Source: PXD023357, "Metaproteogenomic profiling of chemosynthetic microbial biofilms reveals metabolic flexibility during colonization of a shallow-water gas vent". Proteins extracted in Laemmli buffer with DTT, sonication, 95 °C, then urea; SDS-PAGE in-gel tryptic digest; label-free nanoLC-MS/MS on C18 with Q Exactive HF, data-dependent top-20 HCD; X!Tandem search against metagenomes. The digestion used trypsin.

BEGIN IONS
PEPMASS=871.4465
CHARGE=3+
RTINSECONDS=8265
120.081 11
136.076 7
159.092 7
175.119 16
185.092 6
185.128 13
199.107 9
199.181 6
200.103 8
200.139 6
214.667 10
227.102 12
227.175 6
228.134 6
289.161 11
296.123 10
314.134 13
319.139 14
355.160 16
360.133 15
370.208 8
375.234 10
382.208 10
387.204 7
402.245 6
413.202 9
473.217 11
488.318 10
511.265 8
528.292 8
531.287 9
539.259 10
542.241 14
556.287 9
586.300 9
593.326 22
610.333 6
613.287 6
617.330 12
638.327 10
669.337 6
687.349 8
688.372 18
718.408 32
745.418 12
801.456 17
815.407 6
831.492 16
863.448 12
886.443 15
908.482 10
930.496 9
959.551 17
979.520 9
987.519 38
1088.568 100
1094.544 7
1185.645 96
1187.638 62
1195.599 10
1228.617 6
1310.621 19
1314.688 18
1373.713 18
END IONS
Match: AQC[+57.0215]ILTQAPSEVEPEQLTELSLR
Confidence: 99%
Modifications: carbamidomethylation on C3 | Formula: C111H186N30O40S | Intensity explained: 40% | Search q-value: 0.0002 | Precursor neutral mass: 2611.318 Da | Order taken from the database: A1-Q2, P9-V12, P14-E15, T18-E19, S21-L22
Fragment annotation: 175.119 y(1), 200.103 b(2), 296.123 internal PSE-H2O, 314.134 internal PSE, 355.160 internal PEQ, 360.133 b(3), 375.234 y(3), 387.204 internal C[+57.0215]IL, 413.202 internal PSEV, 473.217 b(4), 488.318 y(4), 542.241 internal PSEVE, 586.300 b(5), 593.326 y(10)++, 669.337 b(6)-H2O, 687.349 b(6), 718.408 y(6), 815.407 b(7), 831.492 y(7), 886.443 b(8), 959.551 y(8), 1185.645 y(10), 1314.688 y(11)